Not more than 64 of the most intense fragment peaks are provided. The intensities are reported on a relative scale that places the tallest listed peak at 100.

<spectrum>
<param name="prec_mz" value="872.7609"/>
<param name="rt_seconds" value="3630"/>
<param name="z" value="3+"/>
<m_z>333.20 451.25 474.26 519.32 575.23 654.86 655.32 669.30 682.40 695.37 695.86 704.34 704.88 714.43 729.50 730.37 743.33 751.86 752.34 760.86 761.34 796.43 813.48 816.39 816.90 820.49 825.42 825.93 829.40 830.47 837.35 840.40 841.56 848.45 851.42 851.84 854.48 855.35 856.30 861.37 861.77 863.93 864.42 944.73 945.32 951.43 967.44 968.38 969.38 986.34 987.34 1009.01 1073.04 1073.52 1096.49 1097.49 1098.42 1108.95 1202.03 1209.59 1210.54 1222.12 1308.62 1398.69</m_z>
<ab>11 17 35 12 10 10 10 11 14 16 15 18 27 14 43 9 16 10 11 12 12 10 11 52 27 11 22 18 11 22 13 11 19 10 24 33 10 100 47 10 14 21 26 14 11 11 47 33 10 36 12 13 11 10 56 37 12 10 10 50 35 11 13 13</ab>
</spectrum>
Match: TLADAEDK[TMTpro]C[Carbamidomethyl]VIEGNNC[Carbamidomethyl]TFVR [very strong]
PTMs: a TMTpro tag on K8, carbamidomethylation on C9 and carbamidomethylation on C16; Theoretical neutral mass: 2615.2644 Da; From protein: Poly(A) RNA polymerase, mitochondrial (MTPAP, Q9NVV4)
Peak identities:
* 654.86 = y11^2 or b9^2
* 682.40 = y5
* 695.37 = b10-H2O^2
* 704.34 = b10^2
* 751.86 = b11-H2O^2
* 760.86 = b11^2
* 796.43 = y6
* 816.39 = b12-H2O^2
* 825.42 = b12^2
* 951.43 = y13^2
* 967.44 = y8
* 968.38 = y8 13C
* 1073.04 = y15^2
* 1096.49 = y9
* 1097.49 = y9 13C
* 1108.95 = y16^2
* 1202.03 = y18^2
* 1209.59 = y10
* 1210.54 = y10 13C
* 1308.62 = y11 or b9

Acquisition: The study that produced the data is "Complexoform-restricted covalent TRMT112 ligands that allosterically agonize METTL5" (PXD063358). Species: Homo sapiens. Experimental condition: strain: Ramos; material: cells; extract: streptavidin enrichment of probe-labelled proteins (protein-directed ABPP); method: TMT multiplex, MS3, Orbitrap; multiplexed conditions: DMSO or competitors FWG-1A, FWG-1B, FWG-2A, FWG-2B (50 µM, 3 h) followed by alkyne probes FWG-3A, FWG-3B, FWG-4A, FWG-4B (10 µM, 1 h); fraction: 04. Digestion: trypsin. The peptide ions were fragmented by CID. Fragment masses are of low resolution, good to about 0.5 m/z.